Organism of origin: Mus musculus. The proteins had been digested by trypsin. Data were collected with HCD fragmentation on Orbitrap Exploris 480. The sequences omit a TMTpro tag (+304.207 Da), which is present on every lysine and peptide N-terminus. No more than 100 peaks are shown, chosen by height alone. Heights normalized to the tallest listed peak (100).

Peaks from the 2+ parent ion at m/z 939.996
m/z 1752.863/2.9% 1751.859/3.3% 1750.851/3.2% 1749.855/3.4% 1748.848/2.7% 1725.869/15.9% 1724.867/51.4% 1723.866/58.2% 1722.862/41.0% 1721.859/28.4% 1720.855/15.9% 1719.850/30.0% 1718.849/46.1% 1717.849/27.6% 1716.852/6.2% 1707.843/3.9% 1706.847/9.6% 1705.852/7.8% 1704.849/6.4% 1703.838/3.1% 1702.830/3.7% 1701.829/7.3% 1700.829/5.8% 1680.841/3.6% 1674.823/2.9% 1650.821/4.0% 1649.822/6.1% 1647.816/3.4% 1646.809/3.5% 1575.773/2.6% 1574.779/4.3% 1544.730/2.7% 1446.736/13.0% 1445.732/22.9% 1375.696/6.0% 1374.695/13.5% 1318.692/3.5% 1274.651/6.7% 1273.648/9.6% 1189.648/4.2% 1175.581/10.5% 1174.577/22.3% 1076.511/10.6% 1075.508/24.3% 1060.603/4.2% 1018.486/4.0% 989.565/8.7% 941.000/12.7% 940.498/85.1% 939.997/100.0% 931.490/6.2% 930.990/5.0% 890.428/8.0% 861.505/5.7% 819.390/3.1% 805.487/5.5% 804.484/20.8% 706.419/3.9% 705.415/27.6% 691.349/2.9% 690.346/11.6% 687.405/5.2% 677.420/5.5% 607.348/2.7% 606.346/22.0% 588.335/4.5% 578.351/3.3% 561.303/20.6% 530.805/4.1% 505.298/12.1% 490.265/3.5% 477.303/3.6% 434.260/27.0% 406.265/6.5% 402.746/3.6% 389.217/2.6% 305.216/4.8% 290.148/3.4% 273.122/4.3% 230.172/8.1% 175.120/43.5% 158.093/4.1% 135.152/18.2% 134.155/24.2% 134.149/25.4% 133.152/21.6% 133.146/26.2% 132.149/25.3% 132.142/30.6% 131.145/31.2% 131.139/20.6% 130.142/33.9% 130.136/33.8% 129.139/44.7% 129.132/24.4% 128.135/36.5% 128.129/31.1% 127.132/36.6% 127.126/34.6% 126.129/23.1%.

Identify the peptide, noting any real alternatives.
EATVVGQAEEATVDR
Certainty: 99%
Runners-up: none found

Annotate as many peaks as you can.
175.120	y1
290.148	y2
389.217	y3
490.265	y4
561.303	y5
690.346	y6
819.390	y7
890.428	y8
1018.486	y9
1075.508	y10
1174.577	y11
1273.648	y12
1374.695	y13
1445.732	y14
434.260	b1
505.298	b2
606.346	b3
705.415	b4
804.484	b5
861.505	b6
989.565	b7
1060.603	b8
1189.648	b9
1318.692	b10
158.093	y1-NH3
273.122	y2-NH3
588.335	b3-H2O
687.405	b4-H2O
406.265	a1
477.303	a2
578.351	a3
677.420	a4
930.990	precursor-H2O++
939.997	precursor++
305.216	whole tag
126.129	reporter
127.126	reporter
127.132	reporter
128.129	reporter
128.135	reporter
129.132	reporter
129.139	reporter
130.136	reporter
130.142	reporter
131.139	reporter
131.145	reporter
132.142	reporter
132.149	reporter
133.146	reporter
133.152	reporter
134.149	reporter
134.155	reporter
135.152	reporter
607.348	b3 isotope
691.349	y6 isotope
706.419	b4 isotope
805.487	b5 isotope
931.490	precursor-H2O++ isotope
940.498	precursor++ isotope
941.000	precursor++ 2nd isotope
1076.511	y10 isotope
1175.581	y11 isotope
1274.651	y12 isotope
1375.696	y13 isotope
1446.736	y14 isotope

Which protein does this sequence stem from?
A-kinase anchor protein 5 (Akap5, D3YVF0), residues 425 to 439.

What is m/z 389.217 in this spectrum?
Ion: y3. m/z: 389.217. Corresponds to the last 3 residues (VDR), charge 1+.